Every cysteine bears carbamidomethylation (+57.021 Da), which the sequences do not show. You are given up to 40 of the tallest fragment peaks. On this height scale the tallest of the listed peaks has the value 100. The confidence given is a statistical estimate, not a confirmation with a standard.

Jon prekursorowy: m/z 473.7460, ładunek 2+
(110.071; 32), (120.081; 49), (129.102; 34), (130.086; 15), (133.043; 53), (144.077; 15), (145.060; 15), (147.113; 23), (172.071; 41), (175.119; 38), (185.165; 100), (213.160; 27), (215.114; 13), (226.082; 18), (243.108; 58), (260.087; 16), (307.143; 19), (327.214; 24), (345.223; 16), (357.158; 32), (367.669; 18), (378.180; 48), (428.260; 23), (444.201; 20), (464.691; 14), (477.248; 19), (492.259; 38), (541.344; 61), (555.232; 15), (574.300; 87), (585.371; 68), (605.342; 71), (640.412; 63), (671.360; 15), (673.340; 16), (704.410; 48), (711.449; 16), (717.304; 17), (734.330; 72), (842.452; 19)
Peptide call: LVCPVCAK, probability 99%
PTMs: only the fixed ones
Molecular formula: C40H71N11O11S2
Theoretical neutral mass: 945.4776 Da
Error: -0.2 ppm
Matched intensity: 39%
Bond coverage: 5 of 7
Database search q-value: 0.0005
Source protein: Ubiquitin carboxyl-terminal hydrolase 19 (USP19, O94966)
Position in protein: 654-661
Precursor neutral mass: 945.477 Da
Fragment matches:
(110.071; 32) [none], (120.081; 49) [none], (129.102; 34) [y1-H2O], (130.086; 15) [y1-NH3], (133.043; 53) [imm C(cam)], (144.077; 15) [none], (145.060; 15) [none], (147.113; 23) [y1], (172.071; 41) [none], (175.119; 38) [none], (185.165; 100) [a2], (213.160; 27) [b2], (215.114; 13) [none], (226.082; 18) [none], (243.108; 58) [none], (260.087; 16) [none], (307.143; 19) [none], (327.214; 24) [none], (345.223; 16) [none], (357.158; 32) [internal VCP], (367.669; 18) [y6²⁺], (378.180; 48) [y3], (428.260; 23) [none], (444.201; 20) [none], (464.691; 14) [none], (477.248; 19) [y4], (492.259; 38) [none], (541.344; 61) [none], (555.232; 15) [none], (574.300; 87) [y5], (585.371; 68) [none], (605.342; 71) [none], (640.412; 63) [none], (671.360; 15) [none], (673.340; 16) [none], (704.410; 48) [none], (711.449; 16) [none], (717.304; 17) [y6-NH3], (734.330; 72) [y6], (842.452; 19) [none]

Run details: The sample originates from Homo sapiens. The sample: material: right atrium biopsy; clinical group: mitral valve regurgitation; fraction: 3. Protein cleavage by trypsin. These are HCD spectra acquired on Q Exactive.